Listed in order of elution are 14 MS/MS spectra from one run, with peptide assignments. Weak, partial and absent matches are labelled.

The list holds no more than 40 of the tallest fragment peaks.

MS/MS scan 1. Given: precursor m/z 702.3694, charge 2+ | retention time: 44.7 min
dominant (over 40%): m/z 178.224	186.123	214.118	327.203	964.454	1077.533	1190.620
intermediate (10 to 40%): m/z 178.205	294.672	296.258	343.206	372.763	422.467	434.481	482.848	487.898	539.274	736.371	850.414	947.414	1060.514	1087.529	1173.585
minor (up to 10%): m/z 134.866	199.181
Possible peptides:
1. NVLLNNSEK(gg)MK (65%)
2. NVLLNNSEKMK(gg) (35%)
These differ only in where the modification sits.
Source protein: RNA cytosine C(5)-methyltransferase NSUN2 (NSUN2, Q08J23)
Annotation for the leading candidate:
- 186.12: a2
- 214.12: b2
- 327.20: b3
- 539.27: y8²⁺
- 736.37: y5
- 850.41: y6
- 947.41: y7-NH3
- 964.45: y7
- 1060.51: y8-NH3
- 1077.53: y8
- 1173.59: y9-NH3
- 1190.62: y9

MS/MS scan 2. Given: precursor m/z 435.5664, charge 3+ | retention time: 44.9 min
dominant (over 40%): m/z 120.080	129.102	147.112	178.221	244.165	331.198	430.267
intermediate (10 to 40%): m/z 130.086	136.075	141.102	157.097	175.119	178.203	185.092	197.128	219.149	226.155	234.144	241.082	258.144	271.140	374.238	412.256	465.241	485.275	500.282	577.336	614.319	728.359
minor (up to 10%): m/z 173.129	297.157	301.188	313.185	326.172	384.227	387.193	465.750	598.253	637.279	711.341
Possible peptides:
1. IK(gg)EENFVSPK (99%)
Elemental formula: C58H93N15O19; Share of listed intensity explained: 65%; Source protein: Insulin-like growth factor 2 mRNA-binding protein 3 (IGF2BP3, O00425)
Annotation:
- 120.08: F immonium
- 129.10: y1-H2O
- 130.09: y1-NH3
- 147.11: y1
- 157.10: y3-H2O²⁺
- 185.09: int(SP)
- 226.16: y2-H2O
- 244.17: y2
- 313.19: y3-H2O
- 331.20: y3
- 412.26: y4-H2O
- 430.27: y4
- 485.28: b3
- 577.34: y5
- 614.32: b4
- 711.34: b5-NH3
- 728.36: b5

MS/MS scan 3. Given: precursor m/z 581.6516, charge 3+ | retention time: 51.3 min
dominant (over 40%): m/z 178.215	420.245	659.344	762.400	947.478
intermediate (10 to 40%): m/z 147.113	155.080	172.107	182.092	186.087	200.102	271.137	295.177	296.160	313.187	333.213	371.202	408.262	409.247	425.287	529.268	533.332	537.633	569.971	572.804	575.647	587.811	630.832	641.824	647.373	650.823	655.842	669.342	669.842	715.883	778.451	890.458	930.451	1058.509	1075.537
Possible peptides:
1. QALLK(gg)QGQDNLSSVK (99%)
Elemental formula: C73H127N23O26; Share of listed intensity explained: 74%; Source protein: Endoplasmic reticulum resident protein 29 (ERP29, P30040)
Annotation:
- 147.11: y1
- 172.11: a2
- 182.09: b2-H2O
- 186.09: int(QG)
- 200.10: b2
- 295.18: b3-H2O
- 296.16: b3-NH3
- 313.19: b3
- 333.21: y3
- 371.20: int(K(gg)Q)
- 408.26: b4-H2O
- 409.25: b4-NH3
- 420.25: y4
- 529.27: y10-H2O²⁺
- 533.33: y5
- 575.65: prec-H2O³⁺
- 647.37: y6
- 650.82: y11-NH3²⁺
- 659.34: y11²⁺
- 715.88: y12²⁺
- 762.40: y7
- 778.45: b6-H2O
- 890.46: y8
- 930.45: y9-NH3
- 947.48: y9
- 1058.51: y10-NH3
- 1075.54: y10

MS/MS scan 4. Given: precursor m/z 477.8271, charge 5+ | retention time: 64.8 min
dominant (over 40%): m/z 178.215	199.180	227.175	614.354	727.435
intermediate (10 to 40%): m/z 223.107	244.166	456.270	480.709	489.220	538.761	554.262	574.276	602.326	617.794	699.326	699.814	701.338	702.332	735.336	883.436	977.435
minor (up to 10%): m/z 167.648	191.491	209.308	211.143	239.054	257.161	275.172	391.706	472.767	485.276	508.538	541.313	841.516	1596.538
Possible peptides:
1. KYFDFLSSYSAVNQGHC(cam)HPK (90%)
Elemental formula: C108H153N29O31S; Share of listed intensity explained: 33%; Source protein: Ornithine aminotransferase, mitochondrial (OAT, P04181)
Annotation:
- 244.17: y2
- 480.71: y8-NH3²⁺
- 489.22: y8²⁺
- 538.76: y9²⁺
- 554.26: b4
- 574.28: y10²⁺
- 617.79: y11²⁺
- 699.33: y12²⁺
- 701.34: b5
- 735.34: y6
- 883.44: b7-H2O
- 977.44: y8

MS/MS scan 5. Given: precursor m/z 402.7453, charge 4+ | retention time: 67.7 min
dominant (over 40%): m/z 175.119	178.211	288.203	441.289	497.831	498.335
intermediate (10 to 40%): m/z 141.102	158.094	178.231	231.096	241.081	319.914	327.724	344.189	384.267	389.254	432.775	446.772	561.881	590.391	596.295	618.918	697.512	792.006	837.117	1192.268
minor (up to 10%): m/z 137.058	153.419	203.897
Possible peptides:
1. EELK(gg)LNIRPLLR (99%)
Elemental formula: C71H126N22O20; Share of listed intensity explained: 63%; Source protein: 116 kDa U5 small nuclear ribonucleoprotein component (EFTUD2, Q15029)
Annotation:
- 158.09: y1-NH3
- 175.12: y1
- 231.10: a2
- 241.08: b2-H2O
- 288.20: y2
- 327.72: y5²⁺
- 384.27: y6²⁺
- 432.78: y7-NH3²⁺
- 441.29: y7²⁺
- 497.83: y8²⁺
- 498.34: y4
- 596.30: b4-H2O

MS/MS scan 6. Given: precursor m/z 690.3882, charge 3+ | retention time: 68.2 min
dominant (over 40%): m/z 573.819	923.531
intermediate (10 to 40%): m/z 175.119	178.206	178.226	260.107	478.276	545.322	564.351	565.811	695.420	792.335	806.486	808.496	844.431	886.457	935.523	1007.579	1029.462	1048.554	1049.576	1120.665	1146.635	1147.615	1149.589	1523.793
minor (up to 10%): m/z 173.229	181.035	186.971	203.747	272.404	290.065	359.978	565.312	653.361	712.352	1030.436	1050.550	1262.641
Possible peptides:
1. RPQVTLLDPNEK(gg)YLLR (99%)
Elemental formula: C92H153N27O27; Share of listed intensity explained: 50%; Source protein: NADH-cytochrome b5 reductase 1 (CYB5R1, Q9UHQ9)
Annotation:
- 175.12: y1
- 564.35: y4
- 565.31: b5-NH3
- 573.82: y8²⁺
- 695.42: b6
- 806.49: y5
- 808.50: b7
- 923.53: b8
- 935.52: y6
- 1049.58: y7
- 1146.64: y8

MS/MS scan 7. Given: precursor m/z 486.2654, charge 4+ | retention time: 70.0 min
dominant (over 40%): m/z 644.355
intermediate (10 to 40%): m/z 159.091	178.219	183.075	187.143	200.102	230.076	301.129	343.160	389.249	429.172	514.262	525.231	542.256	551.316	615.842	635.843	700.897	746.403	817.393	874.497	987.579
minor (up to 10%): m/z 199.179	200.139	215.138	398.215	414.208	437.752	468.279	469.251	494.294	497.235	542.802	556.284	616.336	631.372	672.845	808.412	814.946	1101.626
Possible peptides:
1. AQNDLIWNIKDELK(gg)K (95%)
Elemental formula: C86H140N24O27; Share of listed intensity explained: 76%; Source protein: Poly [ADP-ribose] polymerase 1 (PARP1, P09874)
Annotation:
- 159.09: W immonium
- 183.08: b2-NH3
- 200.10: b2
- 230.08: int(ND)
- 301.13: int(WN)
- 343.16: int(NDL)
- 389.25: y2
- 429.17: b4
- 437.75: y6²⁺
- 494.29: y7²⁺
- 514.26: a5
- 525.23: b5-NH3
- 542.26: b5
- 542.80: y8-NH3²⁺
- 551.32: y8²⁺
- 631.37: y4
- 635.84: y9-NH3²⁺
- 644.36: y9²⁺
- 700.90: y10²⁺
- 746.40: y5
- 814.95: y12²⁺
- 874.50: y6
- 987.58: y7
- 1101.63: y8

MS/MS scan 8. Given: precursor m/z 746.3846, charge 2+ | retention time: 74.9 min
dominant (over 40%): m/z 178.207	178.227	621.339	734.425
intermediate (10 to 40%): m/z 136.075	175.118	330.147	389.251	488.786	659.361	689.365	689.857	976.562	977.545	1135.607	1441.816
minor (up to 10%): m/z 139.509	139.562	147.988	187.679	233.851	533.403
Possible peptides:
1. (pyro)-QAFGEK(gg)ITMTIR (99%)
Elemental formula: C65H106N18O20S; Share of listed intensity explained: 33%; Source protein: Syntenin-1 (SDCBP, O00560)
Annotation:
- 175.12: y1
- 330.15: b3
- 389.25: y3
- 488.79: y7²⁺
- 621.34: y5
- 734.43: y6
- 976.56: y7

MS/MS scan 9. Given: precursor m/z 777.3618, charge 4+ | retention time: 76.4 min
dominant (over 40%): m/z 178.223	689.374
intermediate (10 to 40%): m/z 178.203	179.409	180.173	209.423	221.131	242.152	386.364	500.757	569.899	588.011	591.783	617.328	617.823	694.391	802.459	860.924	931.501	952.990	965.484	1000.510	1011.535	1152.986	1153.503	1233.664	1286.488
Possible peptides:
1. WLHC(cam)DAC(cam)EDVC(cam)DKPLLYEIGWGK(gg)K (50%)
2. WLHC(cam)DAC(cam)EDVC(cam)DKPLLYEIGWGKK(gg) (5%)
These differ only in where the modification sits.
Annotation for the leading candidate:
- 689.37: y5
- 802.46: y6
- 931.50: y7
- 1152.99: b18²⁺
- 1286.49: b10

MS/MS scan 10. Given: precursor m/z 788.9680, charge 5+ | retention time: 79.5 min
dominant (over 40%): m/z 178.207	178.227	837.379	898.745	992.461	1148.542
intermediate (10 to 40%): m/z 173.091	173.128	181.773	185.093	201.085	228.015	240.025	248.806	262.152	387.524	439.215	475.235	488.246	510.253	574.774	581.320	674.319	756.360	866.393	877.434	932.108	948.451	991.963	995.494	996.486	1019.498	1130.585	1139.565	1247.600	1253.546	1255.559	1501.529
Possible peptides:
1. RPFFEEAAAEVPSPDSEVSSYSSK(gg)YAPHSWPESR (90%)
Elemental formula: C175H250N46O59; Share of listed intensity explained: 56%; Source protein: Melanoma-associated antigen E1 (MAGEE1, Q9HCI5)
Annotation:
- 185.09: int(PS)
- 262.15: y2
- 439.22: b7²⁺
- 488.25: y4
- 510.25: b9²⁺
- 574.77: b10²⁺
- 674.32: y5
- 756.36: b14-NH3²⁺
- 837.38: y21³⁺
- 866.39: y22³⁺
- 877.43: b7
- 898.75: y23³⁺
- 948.45: b8
- 991.96: y16²⁺
- 992.46: y16²⁺ iso1
- 1019.50: b9
- 1148.54: b10
- 1247.60: b11
- 1255.56: y21²⁺

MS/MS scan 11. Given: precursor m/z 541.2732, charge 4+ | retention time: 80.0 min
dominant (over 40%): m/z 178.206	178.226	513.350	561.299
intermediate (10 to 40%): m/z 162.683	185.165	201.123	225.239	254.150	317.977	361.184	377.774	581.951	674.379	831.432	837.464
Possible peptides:
1. ISAEDAMK(gg)HPFFLSLGER (60%)
Annotation:
- 201.12: b2
- 254.15: b3-H2O
- 361.18: y3
- 561.30: y5
- 674.38: y6

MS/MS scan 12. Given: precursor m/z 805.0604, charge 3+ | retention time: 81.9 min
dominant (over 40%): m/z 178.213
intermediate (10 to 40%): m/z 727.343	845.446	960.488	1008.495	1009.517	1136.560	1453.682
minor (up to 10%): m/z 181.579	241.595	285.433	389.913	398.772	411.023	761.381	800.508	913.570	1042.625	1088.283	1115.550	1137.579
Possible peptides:
1. K(gg)DNIFIDPGYQTFEQELNK (60%)
Annotation:
- 727.34: y12²⁺
- 845.45: b6
- 960.49: b7
- 1008.50: y8
- 1136.56: y9
- 1453.68: y12

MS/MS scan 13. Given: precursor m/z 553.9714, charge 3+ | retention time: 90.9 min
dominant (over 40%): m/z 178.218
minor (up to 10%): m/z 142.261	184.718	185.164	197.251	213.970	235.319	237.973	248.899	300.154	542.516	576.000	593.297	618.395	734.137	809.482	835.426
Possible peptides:
1. VLK(gg)QLEELLSDMK (60%)
Annotation:
- 185.16: a2
- 593.30: y5
- 835.43: y7

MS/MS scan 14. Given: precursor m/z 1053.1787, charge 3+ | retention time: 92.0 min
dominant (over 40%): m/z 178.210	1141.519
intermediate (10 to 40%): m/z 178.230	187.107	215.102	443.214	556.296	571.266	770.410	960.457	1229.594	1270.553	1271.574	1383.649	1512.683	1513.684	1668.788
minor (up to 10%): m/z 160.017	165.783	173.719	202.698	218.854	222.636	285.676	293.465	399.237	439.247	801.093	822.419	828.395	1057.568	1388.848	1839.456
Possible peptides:
1. DVLDIEQFSTVK(gg)GVELEPTDQDFYQK (90%)
Elemental formula: C140H213N33O50; Share of listed intensity explained: 60%; Source protein: G protein-coupled receptor kinase 6 (GRK6, P43250)
Annotation:
- 187.11: a2
- 215.10: b2
- 399.24: int(VK(gg)G)
- 443.21: b4
- 556.30: b5
- 571.27: y9²⁺
- 828.40: y6
- 960.46: b8
- 1141.52: y9
- 1229.59: b21²⁺
- 1270.55: y10
- 1383.65: y11
- 1512.68: y12
- 1513.68: y12 iso1
- 1668.79: y14

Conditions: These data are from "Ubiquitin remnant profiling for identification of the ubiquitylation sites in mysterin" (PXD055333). The biological material was derived from Homo sapiens. Sample details: strain: HEK293T; material: cells; genotype: mysterin wild type overexpression; extract: K-ε-GG ubiquitin remnant peptide enrichment. The digesting enzyme was trypsin. Fragment spectra were generated by HCD and measured on Orbitrap Fusion Lumos.